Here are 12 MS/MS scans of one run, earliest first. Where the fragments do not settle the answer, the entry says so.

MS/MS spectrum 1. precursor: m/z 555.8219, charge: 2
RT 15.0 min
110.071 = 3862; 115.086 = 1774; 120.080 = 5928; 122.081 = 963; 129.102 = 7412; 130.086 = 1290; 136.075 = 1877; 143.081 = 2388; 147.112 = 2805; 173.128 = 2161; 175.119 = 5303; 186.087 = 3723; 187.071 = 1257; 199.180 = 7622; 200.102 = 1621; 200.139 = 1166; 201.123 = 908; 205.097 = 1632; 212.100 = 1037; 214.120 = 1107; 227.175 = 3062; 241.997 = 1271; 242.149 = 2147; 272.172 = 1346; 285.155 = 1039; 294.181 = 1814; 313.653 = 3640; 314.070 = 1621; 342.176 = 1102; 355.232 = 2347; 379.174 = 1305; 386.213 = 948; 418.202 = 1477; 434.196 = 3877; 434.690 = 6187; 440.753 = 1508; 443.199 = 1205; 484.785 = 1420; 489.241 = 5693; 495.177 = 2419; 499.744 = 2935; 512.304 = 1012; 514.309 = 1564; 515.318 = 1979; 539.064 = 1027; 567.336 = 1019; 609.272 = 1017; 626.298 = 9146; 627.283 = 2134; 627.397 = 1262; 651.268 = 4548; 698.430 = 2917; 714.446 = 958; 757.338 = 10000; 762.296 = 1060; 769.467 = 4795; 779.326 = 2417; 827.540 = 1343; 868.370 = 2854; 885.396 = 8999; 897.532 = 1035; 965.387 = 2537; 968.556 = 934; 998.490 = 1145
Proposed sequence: AAAQAAIKNPR
Match confidence: 99%
Not ruled out: n/a
Intensity explained: 17%; Observed mass: 1109.629 Da; Peptide ends: one end was not made by the enzyme
Fragment matches: 115.086 -> a2 | 143.081 -> b2 | 175.119 -> y1 | 214.120 -> b3 | 272.172 -> y2 | 342.176 -> b4 | 386.213 -> y3 | 440.753 -> y8-NH3(2+) | 484.785 -> y9(2+) | 514.309 -> y4 | 627.397 -> y5 | 698.430 -> y6 | 769.467 -> y7 | 897.532 -> y8 | 968.556 -> y9

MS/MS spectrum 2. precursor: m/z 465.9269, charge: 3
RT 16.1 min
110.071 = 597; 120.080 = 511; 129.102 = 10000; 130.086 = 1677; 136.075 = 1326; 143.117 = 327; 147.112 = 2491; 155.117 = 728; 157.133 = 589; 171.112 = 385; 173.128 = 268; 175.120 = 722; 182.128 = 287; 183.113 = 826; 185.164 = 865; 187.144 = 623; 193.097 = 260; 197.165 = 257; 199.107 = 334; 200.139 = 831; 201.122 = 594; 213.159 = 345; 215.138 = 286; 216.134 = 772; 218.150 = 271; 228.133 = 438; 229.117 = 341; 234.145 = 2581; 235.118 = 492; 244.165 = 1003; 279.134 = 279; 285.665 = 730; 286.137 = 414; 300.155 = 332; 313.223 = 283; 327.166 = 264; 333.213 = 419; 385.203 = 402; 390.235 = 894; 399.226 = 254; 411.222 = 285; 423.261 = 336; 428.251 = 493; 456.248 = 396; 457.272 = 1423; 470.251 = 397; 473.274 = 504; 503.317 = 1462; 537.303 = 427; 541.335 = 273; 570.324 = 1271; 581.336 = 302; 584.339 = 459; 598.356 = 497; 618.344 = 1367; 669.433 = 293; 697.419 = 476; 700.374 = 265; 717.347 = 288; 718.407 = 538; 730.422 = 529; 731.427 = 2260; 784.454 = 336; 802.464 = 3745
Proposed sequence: KLNIDQNPGTAPK
Match confidence: 70%
Not ruled out: n/a
Observed mass: 1394.759 Da
Fragment matches: 129.102 -> y1-H2O | 130.086 -> y1-NH3 | 147.112 -> y1 | 228.133 -> y5-H2O(2+) | 244.165 -> y2 | 285.665 -> y6(2+) | 399.226 -> y4-NH3 | 456.248 -> y5-NH3 | 473.274 -> y5 | 570.324 -> y6 | 584.339 -> b5

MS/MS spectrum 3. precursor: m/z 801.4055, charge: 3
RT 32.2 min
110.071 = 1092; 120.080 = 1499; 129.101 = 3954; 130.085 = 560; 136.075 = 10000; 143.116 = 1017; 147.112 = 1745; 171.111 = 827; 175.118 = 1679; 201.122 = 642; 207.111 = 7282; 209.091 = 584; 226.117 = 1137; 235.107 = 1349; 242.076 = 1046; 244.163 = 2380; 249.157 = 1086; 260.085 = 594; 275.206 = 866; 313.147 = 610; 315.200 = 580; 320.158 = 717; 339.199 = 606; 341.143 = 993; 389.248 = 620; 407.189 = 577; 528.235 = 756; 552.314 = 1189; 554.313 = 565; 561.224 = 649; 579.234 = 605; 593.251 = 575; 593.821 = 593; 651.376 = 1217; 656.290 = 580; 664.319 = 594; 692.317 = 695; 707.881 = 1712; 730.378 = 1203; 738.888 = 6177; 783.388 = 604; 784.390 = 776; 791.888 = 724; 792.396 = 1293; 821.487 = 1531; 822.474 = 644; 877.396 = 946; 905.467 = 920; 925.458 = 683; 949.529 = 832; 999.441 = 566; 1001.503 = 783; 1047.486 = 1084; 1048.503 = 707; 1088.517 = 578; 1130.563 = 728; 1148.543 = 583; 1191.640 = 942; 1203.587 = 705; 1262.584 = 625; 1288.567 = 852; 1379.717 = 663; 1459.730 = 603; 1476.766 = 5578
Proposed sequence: AYN[Deamidated]GSVYGIPSTGNAQGIVYNKK
Match confidence: 90%
Not ruled out: n/a
Intensity explained: 63%; Observed mass: 2401.195 Da
Fragment matches: 129.101 -> y1-H2O | 130.085 -> y1-NH3 | 136.075 -> imm(Y) | 143.116 -> int. GI-CO | 147.112 -> y1 | 171.111 -> int. GI | 207.111 -> a2 | 235.107 -> b2 | 242.076 -> int. N[Deamidated]GS-H2O | 260.085 -> int. N[Deamidated]GS | 275.206 -> y2 | 320.158 -> int. VYG | 389.248 -> y3 | 407.189 -> int. GSVY | 528.235 -> int. PSTGNA | 552.314 -> y4 | 593.251 -> b6 | 651.376 -> y5 | 730.378 -> y14-NH3(2+) | 738.888 -> y14(2+) | 821.487 -> y7 | 905.467 -> y17(2+) | 949.529 -> y8 | 1191.640 -> y11 | 1379.717 -> y13 | 1459.730 -> y14-NH3 | 1476.766 -> y14

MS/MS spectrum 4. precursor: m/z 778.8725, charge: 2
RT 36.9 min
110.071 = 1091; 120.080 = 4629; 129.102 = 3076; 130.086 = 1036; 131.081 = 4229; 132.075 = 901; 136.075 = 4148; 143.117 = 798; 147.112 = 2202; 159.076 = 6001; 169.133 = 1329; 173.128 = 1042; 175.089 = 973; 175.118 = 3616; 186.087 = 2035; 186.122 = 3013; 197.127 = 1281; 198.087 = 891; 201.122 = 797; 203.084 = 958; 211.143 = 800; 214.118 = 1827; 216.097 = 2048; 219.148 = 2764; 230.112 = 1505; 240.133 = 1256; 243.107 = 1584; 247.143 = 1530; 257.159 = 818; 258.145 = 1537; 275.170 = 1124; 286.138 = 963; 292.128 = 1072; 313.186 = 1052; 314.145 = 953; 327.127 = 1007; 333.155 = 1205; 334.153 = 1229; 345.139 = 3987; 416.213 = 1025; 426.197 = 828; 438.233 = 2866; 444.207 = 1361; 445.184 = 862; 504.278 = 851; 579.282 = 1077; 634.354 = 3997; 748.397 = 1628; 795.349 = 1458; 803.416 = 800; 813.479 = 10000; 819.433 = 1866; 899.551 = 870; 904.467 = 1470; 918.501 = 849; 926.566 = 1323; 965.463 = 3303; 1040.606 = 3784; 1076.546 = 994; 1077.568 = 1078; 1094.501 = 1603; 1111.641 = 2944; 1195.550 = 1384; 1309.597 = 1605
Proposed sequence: VFNTEGLTDQFER isolated at M+1
Match confidence: 99%
Not ruled out: n/a
Intensity explained: 19%; Observed mass: 1555.730 Da (M+1 peak)
Fragment matches: 120.080 -> imm(F) | 175.118 -> y1 | 219.148 -> a2 | 247.143 -> b2 | 579.282 -> y4 | 795.349 -> y6 | 965.463 -> y8 | 1094.501 -> y9 | 1195.550 -> y10 | 1309.597 -> y11

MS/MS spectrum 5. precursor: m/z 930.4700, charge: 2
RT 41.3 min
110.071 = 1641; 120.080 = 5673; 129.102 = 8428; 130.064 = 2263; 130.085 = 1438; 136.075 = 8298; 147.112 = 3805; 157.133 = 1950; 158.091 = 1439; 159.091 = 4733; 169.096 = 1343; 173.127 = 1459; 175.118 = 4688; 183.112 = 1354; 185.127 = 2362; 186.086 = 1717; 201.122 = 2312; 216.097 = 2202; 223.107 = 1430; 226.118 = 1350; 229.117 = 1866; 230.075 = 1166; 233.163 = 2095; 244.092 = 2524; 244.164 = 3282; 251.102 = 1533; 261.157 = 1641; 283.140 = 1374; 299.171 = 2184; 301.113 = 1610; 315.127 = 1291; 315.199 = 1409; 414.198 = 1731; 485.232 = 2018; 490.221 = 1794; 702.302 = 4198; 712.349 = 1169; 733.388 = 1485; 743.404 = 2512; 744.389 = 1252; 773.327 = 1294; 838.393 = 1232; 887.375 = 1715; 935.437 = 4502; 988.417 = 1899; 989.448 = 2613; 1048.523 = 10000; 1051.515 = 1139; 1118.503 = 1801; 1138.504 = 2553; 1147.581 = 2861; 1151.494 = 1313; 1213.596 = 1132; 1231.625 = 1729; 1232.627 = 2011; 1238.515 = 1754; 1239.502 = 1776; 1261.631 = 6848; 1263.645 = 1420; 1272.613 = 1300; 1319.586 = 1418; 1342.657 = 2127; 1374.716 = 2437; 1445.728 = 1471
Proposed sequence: ALNDAINVLSDEQTSLR isolated at M+1
Match confidence: 90%
Not ruled out: n/a
Intensity explained: 29%; Observed mass: 1858.925 Da (M+1 peak)
Fragment matches: 157.133 -> a2 | 158.091 -> y1-NH3 | 175.118 -> y1 | 185.127 -> b2 | 299.171 -> b3 | 301.113 -> int. NDA | 414.198 -> b4 | 485.232 -> b5 | 733.388 -> y6 | 935.437 -> y8 | 1048.523 -> y9 | 1147.581 -> y10 | 1261.631 -> y11 | 1374.716 -> y12

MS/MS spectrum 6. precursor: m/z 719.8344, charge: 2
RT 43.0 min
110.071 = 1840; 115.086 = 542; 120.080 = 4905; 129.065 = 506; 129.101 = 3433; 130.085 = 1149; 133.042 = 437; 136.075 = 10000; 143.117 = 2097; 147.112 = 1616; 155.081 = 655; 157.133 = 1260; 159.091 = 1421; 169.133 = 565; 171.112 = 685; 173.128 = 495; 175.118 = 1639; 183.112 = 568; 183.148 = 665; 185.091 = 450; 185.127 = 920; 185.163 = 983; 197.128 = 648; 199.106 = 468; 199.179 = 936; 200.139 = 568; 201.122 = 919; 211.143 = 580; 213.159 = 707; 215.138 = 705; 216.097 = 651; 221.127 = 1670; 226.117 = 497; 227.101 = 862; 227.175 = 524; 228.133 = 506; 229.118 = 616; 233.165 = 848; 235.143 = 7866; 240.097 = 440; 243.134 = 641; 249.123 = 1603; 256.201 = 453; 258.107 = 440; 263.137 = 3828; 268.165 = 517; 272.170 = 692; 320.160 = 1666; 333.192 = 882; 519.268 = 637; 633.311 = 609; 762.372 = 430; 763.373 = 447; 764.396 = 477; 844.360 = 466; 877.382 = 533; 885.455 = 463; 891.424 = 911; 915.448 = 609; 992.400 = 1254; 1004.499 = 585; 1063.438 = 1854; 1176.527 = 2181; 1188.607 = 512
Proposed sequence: YVLADEN[Deamidated]NWWK
Match confidence: 90%
Not ruled out: YVLADENN[Deamidated]WWK (prob. 5%)
The peaks do not settle the modification site.
Intensity explained: 52%; Observed mass: 1437.654 Da
Fragment matches (top candidate): 129.101 -> y1-H2O | 130.085 -> y1-NH3 | 136.075 -> imm(Y) | 147.112 -> y1 | 157.133 -> int. LA-CO | 159.091 -> imm(W) | 185.127 -> int. LA | 185.163 -> int. VL-CO | 213.159 -> int. VL | 235.143 -> a2 | 263.137 -> b2 | 333.192 -> y2 | 519.268 -> y3 | 633.311 -> y4 | 877.382 -> y6 | 992.400 -> y7 | 1063.438 -> y8 | 1176.527 -> y9

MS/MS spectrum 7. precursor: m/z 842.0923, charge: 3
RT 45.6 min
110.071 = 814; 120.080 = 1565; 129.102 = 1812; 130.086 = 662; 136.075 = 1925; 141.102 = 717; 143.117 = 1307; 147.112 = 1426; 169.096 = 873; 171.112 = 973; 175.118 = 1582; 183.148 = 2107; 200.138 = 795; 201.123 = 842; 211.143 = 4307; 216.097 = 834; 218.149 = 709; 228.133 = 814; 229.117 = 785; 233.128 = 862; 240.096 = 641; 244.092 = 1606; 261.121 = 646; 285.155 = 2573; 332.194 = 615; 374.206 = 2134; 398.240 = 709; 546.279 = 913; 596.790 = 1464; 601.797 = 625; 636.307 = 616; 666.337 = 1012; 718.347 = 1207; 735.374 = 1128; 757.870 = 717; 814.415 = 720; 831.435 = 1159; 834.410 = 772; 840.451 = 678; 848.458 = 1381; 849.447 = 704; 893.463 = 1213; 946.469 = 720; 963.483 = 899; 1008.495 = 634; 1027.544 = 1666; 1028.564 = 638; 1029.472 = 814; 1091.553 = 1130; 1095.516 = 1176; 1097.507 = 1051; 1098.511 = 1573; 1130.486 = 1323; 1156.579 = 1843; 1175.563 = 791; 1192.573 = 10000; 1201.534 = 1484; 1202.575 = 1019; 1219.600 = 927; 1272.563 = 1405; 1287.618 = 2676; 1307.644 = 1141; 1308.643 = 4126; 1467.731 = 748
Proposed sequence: no confident match
Observed mass: 2523.255 Da

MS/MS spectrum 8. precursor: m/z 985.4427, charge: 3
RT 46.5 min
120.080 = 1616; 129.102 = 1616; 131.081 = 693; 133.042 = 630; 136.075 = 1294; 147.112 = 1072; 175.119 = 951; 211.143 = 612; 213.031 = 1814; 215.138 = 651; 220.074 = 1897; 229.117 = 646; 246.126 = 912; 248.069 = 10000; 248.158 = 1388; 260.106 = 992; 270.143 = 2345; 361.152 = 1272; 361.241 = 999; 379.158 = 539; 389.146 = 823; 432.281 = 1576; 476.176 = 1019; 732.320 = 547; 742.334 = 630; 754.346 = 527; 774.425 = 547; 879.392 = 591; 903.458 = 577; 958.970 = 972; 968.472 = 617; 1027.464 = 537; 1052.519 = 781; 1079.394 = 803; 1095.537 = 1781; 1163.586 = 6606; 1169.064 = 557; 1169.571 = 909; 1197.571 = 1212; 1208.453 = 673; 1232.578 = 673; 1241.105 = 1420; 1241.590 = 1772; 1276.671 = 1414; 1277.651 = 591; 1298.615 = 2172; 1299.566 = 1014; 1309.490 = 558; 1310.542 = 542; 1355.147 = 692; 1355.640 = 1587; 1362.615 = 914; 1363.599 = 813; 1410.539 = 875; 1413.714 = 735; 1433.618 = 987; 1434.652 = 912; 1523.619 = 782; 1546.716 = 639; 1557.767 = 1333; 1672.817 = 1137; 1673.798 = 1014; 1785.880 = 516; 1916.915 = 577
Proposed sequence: VC[Carbamidomethyl]LDYDIPIAN[Deamidated]GVLTTENDEQC[Carbamidomethyl]EER
Match confidence: 60%
Not ruled out: VC[Carbamidomethyl]LDYDIPIANGVLTTENDEQC[Carbamidomethyl]EER isolated at M+1 (prob. 30%)
A deamidated peptide is hard to tell from a heavier isotope of the unmodified one.
Observed mass: 2953.306 Da
Fragment matches (top candidate): 133.042 -> imm(C(cam)) | 136.075 -> imm(Y) | 175.119 -> y1 | 260.106 -> b2 | 361.152 -> y5(2+) | 879.392 -> b7 | 1079.394 -> y8 | 1208.453 -> y9 | 1309.490 -> y10 | 1410.539 -> y11 | 1523.619 -> y12

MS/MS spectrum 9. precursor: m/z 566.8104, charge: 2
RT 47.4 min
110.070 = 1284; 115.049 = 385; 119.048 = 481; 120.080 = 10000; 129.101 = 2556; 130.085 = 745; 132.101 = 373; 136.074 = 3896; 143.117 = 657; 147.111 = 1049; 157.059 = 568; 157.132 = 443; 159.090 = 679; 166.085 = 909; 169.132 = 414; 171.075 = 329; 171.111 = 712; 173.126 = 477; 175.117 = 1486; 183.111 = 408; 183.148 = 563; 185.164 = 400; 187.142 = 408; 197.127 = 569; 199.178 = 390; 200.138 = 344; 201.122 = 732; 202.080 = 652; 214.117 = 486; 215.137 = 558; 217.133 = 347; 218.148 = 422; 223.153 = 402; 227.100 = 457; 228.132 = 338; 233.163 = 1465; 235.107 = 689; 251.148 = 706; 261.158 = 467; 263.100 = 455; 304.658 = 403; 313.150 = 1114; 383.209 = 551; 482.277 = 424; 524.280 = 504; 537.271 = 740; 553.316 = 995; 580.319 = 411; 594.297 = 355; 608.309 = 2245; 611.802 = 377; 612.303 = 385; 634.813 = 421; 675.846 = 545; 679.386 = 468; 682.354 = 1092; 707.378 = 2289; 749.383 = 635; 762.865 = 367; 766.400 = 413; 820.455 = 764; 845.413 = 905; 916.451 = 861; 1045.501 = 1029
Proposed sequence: HIATNAVLFF
Match confidence: 99%
Not ruled out: n/a
Intensity explained: 37%; Observed mass: 1131.606 Da; Peptide ends: one end was not made by the enzyme
Fragment matches: 110.070 -> imm(H) | 120.080 -> imm(F) | 166.085 -> y1 | 223.153 -> a2 | 251.148 -> b2 | 304.658 -> b6(2+) | 313.150 -> y2 | 537.271 -> b5 | 608.309 -> b6 | 707.378 -> b7 | 820.455 -> b8

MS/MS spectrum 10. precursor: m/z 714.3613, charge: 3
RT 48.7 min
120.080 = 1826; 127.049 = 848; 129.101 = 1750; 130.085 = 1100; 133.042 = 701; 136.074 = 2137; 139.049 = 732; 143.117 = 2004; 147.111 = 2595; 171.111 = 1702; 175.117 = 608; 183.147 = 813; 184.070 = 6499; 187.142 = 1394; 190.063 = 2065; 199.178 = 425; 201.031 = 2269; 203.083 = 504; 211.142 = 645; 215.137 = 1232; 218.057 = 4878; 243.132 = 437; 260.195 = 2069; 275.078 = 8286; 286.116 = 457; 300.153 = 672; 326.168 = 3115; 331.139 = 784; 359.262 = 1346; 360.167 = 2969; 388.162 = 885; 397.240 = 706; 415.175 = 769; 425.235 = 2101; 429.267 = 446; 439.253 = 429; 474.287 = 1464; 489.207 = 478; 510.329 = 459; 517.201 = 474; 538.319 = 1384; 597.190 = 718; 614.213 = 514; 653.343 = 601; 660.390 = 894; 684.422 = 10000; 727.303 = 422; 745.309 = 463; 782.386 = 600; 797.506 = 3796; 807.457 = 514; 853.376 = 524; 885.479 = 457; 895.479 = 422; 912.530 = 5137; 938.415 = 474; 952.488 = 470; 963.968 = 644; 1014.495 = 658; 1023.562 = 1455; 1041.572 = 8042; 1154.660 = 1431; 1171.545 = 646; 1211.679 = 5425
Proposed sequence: ITINDRDIDN[Deamidated]YFGLETLK
Match confidence: 55%
Not ruled out: ITIN[Deamidated]DRDIDNYFGLETLK (prob. 25%)
The peaks do not settle the modification site.
Observed mass: 2140.062 Da
Fragment matches (top candidate): 120.080 -> imm(F) | 129.101 -> y1-H2O | 130.085 -> y1-NH3 | 136.074 -> imm(Y) | 147.111 -> y1 | 187.142 -> a2 | 215.137 -> b2 | 260.195 -> y2 | 425.235 -> b4-NH3 | 660.390 -> y6 | 807.457 -> y7 | 963.968 -> y16(2+) | 1014.495 -> y17(2+) | 1171.545 -> b10

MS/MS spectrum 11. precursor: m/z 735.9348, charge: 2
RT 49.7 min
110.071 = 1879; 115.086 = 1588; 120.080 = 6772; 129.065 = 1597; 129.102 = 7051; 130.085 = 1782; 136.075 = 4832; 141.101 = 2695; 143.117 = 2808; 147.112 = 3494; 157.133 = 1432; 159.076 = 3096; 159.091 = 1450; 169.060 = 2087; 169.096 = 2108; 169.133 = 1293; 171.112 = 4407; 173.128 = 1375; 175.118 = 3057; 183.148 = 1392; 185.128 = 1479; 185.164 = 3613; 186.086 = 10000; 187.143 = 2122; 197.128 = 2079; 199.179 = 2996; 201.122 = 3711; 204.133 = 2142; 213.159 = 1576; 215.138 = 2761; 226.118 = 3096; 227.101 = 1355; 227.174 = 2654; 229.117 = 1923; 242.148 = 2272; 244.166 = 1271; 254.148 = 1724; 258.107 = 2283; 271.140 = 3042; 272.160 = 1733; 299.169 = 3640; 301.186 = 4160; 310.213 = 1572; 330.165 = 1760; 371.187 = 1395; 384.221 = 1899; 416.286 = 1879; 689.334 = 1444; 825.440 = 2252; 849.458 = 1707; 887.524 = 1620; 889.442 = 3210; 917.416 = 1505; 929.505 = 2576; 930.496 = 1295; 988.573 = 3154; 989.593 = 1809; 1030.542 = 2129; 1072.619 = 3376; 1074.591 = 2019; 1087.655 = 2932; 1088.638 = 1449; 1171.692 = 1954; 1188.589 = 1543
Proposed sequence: GQLVSDDIIIGLVK isolated at M+1
Match confidence: 80%
Not ruled out: n/a
Observed mass: 1469.855 Da (M+1 peak)
Fragment matches: 129.102 -> y1-H2O | 130.085 -> y1-NH3 | 147.112 -> y1 | 169.060 -> b2-NH3 | 186.086 -> b2 | 299.169 -> b3 | 416.286 -> y4 | 1072.619 -> y10 | 1171.692 -> y11

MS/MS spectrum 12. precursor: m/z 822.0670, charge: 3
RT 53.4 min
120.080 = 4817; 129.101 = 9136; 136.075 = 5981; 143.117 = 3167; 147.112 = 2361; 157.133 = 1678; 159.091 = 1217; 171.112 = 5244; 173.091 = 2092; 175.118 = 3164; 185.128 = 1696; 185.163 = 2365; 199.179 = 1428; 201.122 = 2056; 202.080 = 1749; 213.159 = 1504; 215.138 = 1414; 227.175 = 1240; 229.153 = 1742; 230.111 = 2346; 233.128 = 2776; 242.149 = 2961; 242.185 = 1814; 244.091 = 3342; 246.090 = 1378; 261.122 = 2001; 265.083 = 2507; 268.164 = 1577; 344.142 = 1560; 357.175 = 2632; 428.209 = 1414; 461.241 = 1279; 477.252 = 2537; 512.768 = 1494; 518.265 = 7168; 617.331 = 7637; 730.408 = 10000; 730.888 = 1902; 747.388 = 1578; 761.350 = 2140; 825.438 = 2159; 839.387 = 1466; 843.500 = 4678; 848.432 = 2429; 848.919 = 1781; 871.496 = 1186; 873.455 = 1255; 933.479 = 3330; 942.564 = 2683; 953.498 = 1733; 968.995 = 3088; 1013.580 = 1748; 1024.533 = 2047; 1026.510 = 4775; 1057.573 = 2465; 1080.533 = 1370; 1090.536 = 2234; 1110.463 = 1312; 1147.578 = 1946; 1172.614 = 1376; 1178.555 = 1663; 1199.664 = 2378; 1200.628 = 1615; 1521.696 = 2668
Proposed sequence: ATLKPEGQQALDQLYTQLSNMD
Match confidence: 75%
Not ruled out: n/a
Observed mass: 2463.179 Da
Fragment matches: 136.075 -> imm(Y) | 173.091 -> b2 | 265.083 -> y2 | 268.164 -> b3-H2O | 477.252 -> b9(2+) | 512.768 -> b10(2+) | 747.388 -> b14(2+) | 825.438 -> b8 | 953.498 -> b9 | 1024.533 -> b10

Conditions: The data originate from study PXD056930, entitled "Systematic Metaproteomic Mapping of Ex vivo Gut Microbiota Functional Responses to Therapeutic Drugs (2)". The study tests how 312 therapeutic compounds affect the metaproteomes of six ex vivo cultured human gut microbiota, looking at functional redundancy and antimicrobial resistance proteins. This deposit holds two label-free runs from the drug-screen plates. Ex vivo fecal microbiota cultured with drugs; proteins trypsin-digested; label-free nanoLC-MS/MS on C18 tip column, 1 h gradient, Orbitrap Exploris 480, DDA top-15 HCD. Recorded for this sample: organism: human gut metagenome; material: feces (ex vivo cultured gut microbiota). Proteins were digested with trypsin. Fragmentation was carried out by HCD, with Orbitrap Exploris 480 as the instrument.